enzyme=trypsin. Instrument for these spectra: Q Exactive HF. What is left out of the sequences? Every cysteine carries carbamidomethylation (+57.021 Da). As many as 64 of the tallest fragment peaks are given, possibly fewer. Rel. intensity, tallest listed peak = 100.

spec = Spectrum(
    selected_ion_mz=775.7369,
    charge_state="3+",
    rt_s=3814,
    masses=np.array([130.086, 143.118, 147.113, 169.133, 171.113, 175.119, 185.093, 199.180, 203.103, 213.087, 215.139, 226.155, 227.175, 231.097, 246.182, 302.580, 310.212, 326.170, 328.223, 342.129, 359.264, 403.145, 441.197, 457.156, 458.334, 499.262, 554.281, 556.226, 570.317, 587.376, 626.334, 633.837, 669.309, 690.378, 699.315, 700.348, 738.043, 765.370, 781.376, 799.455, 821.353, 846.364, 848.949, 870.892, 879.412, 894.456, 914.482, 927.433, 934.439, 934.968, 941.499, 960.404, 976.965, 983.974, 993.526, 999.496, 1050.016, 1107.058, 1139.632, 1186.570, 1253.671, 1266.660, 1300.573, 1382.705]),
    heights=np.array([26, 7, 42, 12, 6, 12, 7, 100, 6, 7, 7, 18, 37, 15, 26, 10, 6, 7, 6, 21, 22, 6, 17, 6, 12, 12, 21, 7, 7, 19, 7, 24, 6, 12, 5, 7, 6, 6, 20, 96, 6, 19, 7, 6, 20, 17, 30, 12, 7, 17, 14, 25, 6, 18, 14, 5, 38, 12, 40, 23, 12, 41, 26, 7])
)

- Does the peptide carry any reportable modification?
  None to report.

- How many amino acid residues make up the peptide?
  Residue count: 20.

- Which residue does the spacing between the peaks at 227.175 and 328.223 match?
  The residue mass of threonine (T) is 101.048, which matches the gap of 101.048.

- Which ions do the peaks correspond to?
  y1 +K 147.113 | y2 +V 246.182 | y3 +L 359.264 | y4 +V 458.334 | y5 +E 587.376 | y7 +PD 799.455 | y8 +D 914.482 | y10 +PK 1139.632 | y10(2+) 570.317 | y11 +N 1253.671 | y12 +E 1382.705 | y14(2+) +KW 848.949 | y16(2+) +GD 934.968 | y17(2+) +E 999.496 | y18(2+) +T 1050.016 | y18(3+) 700.348 | y19(3+) +L 738.043 | b2 +IL 227.175 | b3 +T 328.223 | b10 1186.570 | b16(2+) 934.439 | b17(2+) +V 983.974 | y1-17 130.086 | b3-18 310.212 | a2 199.180 | int(DP-28) 185.093 | int(TE-28) 203.103 | int(DP) 213.087 | int(LT) 215.139 | int(PK) 226.155 | int(TE) 231.097 | int(PDE) 342.129 | int(TEGD) 403.145 | int(PDEV) 441.197 | int(DPDE) 457.156 | int(PDEVL) 554.281

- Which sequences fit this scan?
  1) ILTEGDKWENPKDPDEVLVK [firm]